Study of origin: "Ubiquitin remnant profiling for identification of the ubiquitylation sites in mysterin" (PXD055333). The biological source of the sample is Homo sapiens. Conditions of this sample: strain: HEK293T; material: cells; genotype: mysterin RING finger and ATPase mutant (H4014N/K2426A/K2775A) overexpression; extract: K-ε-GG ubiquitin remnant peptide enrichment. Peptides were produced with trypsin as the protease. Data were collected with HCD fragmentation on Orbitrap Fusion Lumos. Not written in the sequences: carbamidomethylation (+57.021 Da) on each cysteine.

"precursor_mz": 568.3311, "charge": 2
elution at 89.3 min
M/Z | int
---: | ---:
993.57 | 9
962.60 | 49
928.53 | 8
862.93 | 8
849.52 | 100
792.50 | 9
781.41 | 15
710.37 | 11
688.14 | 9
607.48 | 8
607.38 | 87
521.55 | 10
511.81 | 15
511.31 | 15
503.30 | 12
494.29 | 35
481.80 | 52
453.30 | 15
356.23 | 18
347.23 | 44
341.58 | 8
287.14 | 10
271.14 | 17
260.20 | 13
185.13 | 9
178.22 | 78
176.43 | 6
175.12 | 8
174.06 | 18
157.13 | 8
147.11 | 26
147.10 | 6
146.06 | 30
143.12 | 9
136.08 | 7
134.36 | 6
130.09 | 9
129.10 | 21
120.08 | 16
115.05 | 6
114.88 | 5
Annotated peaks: 120.08 = imm(F), 129.10 = y_1-H2O, 130.09 = y_1-NH3, 146.06 = a_1, 147.11 = y_1, 174.06 = b_1, 260.20 = y_2, 287.14 = b_2, 347.23 = y_3, 356.23 = internal IK[GG], 481.80 = y_7^2+, 494.29 = y_4, 503.30 = internal K[GG]LF, 607.38 = y_5, 849.52 = y_6, 962.60 = y_7
Candidate peptides:
- [Acetyl]-MIK[GG]LFSLK: 99%
Formula: C53H90N12O13S; Monoisotopic mass: 1134.6471 Da; Matched intensity: 64%; Bond coverage: 7 of 7; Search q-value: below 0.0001; Protein match: NEDD8-conjugating enzyme Ubc12 (UBE2M, P61081); Protein positions: 1-8; Precursor neutral mass: 1134.648 Da; Stretches of unproven order: none